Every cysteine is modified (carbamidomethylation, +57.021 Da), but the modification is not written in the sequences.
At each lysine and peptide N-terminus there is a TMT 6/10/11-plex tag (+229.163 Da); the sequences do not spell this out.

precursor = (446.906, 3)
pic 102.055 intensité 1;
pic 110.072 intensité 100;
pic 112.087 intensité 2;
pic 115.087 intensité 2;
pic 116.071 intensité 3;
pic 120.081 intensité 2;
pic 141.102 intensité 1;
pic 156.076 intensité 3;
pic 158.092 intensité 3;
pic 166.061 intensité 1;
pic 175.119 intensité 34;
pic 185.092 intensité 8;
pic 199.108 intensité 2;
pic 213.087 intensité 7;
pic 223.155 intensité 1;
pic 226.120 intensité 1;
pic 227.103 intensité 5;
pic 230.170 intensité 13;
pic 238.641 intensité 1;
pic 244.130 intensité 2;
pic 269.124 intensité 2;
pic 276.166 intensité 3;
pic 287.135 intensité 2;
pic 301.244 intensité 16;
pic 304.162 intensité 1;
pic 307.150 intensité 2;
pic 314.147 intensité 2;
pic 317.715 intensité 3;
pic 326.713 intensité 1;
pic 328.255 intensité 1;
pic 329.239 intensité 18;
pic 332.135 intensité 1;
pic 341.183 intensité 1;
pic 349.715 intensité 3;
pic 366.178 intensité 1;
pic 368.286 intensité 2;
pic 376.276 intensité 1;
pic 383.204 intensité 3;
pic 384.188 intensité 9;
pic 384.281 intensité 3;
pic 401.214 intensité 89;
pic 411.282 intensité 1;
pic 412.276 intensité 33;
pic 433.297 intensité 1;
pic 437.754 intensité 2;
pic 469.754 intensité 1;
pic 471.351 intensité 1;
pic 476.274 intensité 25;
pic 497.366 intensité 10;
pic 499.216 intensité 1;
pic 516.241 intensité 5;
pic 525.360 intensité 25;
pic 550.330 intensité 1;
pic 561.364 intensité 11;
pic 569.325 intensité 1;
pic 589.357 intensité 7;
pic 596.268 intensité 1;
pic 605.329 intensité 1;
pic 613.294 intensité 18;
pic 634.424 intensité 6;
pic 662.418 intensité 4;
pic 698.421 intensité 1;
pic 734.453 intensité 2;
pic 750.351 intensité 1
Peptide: VM[Oxidation]IHPDPER, 99%
Monoisotopic mass: 1337.6965 Da | Matched intensity: 86% | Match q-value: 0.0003 | Source protein: Wee1-like protein kinase (WEE1, P30291) | Protein positions: 548-556 | Protein's organism: Homo sapiens | Neutral mass: 1337.696 Da | Stretches of unproven order: none
Peak assignments: 175.119 (y1 +R), 304.162 (y2 +E), 401.214 (y3 +P), 516.241 (y4 +D), 613.294 (y5 +P), 307.150 (y5++), 750.351 (y6 +H), 329.239 (b1 +V), 476.274 (b2 +M[Oxidation]), 589.357 (b3 +I), 469.754 (b6++ +HPD), 158.092 (y1-NH3), 287.135 (y2-NH3), 383.204 (y3-H2O), 384.188 (y3-NH3), 499.216 (y4-NH3), 596.268 (y5-NH3), 412.276 (b2-CH4SO), 525.360 (b3-CH4SO), 662.418 (b4-CH4SO), 301.244 (a1), 561.364 (a3), 185.092 (internal-PD-CO), 199.108 (internal-PE-CO), 213.087 (internal-PD), 227.103 (internal-PE), 102.055 (Imm-E), 110.072 (Imm-H), 112.087 (Imm-R-NH3), 230.170 (cleaved tag)

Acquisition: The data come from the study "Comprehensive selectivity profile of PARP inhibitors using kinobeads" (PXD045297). The specimen is from Homo sapiens. Sample details: material: lysate mix of HEK293, K-562, HepG2 cells and placenta; method: kinobeads pull-down, TMT labelled. The proteins had been digested by trypsin.